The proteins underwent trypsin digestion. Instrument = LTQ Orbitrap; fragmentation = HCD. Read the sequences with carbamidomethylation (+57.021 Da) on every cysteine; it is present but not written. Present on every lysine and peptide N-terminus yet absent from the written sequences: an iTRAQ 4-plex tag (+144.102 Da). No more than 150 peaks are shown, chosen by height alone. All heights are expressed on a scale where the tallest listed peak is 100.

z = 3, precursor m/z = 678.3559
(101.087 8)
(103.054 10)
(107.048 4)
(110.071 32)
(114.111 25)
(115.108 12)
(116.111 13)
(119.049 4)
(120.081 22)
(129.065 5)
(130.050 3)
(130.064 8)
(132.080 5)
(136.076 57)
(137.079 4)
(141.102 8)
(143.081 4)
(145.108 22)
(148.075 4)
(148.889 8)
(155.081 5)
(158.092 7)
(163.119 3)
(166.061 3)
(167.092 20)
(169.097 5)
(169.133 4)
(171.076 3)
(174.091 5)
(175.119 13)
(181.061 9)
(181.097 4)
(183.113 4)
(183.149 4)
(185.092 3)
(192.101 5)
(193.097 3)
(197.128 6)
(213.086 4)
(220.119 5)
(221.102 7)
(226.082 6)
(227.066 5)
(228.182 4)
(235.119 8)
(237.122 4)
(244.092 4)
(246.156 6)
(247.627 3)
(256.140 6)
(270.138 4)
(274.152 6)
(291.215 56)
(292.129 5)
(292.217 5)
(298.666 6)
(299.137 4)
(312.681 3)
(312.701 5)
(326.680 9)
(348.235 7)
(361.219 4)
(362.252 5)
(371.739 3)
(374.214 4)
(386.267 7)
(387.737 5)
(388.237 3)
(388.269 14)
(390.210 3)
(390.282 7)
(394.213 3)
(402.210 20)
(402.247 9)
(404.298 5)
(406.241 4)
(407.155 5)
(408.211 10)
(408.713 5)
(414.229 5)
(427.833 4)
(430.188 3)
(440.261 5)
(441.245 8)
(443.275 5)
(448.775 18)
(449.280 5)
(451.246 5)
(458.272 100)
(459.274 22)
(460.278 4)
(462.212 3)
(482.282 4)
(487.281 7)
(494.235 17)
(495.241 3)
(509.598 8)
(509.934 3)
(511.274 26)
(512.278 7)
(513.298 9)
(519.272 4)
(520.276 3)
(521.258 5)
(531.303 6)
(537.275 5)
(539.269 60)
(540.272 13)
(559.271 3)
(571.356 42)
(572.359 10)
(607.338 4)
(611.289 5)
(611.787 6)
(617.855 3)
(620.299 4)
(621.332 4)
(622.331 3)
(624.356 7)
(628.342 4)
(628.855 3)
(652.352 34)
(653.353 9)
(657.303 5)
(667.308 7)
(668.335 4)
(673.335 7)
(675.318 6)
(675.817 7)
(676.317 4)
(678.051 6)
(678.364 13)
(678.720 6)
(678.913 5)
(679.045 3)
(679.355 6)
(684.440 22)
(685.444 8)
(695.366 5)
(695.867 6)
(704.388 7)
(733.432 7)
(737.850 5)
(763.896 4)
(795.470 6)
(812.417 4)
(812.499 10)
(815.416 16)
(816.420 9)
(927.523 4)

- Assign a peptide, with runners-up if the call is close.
  * EQHLYYQDQLLPVSR, near certain, 99%

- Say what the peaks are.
  y4 at 458.272, b3 at 539.269, Imm-Y at 136.076, y5 at 571.356, b4 at 652.352, Imm-H at 110.071, a3 at 511.274, reporter at 114.111, y4 M+1 at 459.274, whole tag at 145.108, y6 at 684.440, b2 at 402.210, b5 at 815.416, b3 M+1 at 540.272, y1 at 175.119, reporter at 116.111, reporter at 115.108, b5^2 at 408.211, y5 M+1 at 572.359, y7 at 812.499, b4^2 at 326.680, b4 M+1 at 653.353, b5 M+1 at 816.420, y6 M+1 at 685.444, y4-17 at 441.245, y1-17 at 158.092, a3 M+1 at 512.278, a4 at 624.356, b9^2 M+1 at 675.817, b1 at 274.152, b9^2 at 675.318, b8^2 M+1 at 611.787, y7-17 at 795.470, a1 at 246.156, internal-PV at 197.128, b3-18 at 521.258, b5^2 M+1 at 408.713, internal-YQD at 407.155, y4-18 at 440.261, internal-YQ at 292.129, b8^2 at 611.289, y4 M+2 at 460.278, Imm-Y M+1 at 137.079, y3 at 361.219, b3^2 at 270.138, internal-QD at 244.092, a2 at 374.214, y8 at 927.523, b9^2 M+2 at 676.317, internal-PV-28 at 169.133

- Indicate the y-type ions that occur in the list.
  y1, y3, y4, y5, y6, y7 and y8.